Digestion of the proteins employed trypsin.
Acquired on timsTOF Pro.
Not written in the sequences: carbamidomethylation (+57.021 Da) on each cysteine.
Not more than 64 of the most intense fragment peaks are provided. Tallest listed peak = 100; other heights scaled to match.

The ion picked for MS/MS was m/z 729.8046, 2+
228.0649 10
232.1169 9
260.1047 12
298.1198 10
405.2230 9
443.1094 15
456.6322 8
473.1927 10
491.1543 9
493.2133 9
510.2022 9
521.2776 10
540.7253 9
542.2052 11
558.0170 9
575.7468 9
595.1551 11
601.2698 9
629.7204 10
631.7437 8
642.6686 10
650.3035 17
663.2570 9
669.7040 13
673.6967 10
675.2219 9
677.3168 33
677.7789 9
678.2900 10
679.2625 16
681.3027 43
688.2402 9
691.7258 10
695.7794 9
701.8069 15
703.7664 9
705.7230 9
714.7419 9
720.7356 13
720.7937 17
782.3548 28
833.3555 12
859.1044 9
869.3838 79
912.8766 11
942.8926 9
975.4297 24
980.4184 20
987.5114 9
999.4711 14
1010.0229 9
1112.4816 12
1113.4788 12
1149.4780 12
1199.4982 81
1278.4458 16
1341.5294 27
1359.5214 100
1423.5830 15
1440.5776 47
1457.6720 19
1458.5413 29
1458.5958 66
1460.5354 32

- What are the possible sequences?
  VCSDQSTCCLTK
Conf.: very strong, 99%
Could also be: -

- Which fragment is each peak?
  521.2776 y4
681.3027 y5
782.3548 y6
869.3838 y7
1112.4816 y9
1199.4982 y10
1359.5214 y11
260.1047 b2
980.4184 y8-NH3
1341.5294 y11-H2O
720.7937 precursor-H2O++
1458.5958 precursor
491.1543 internal CSDQ
1113.4788 y9 iso1

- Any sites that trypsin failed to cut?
  No missed sites.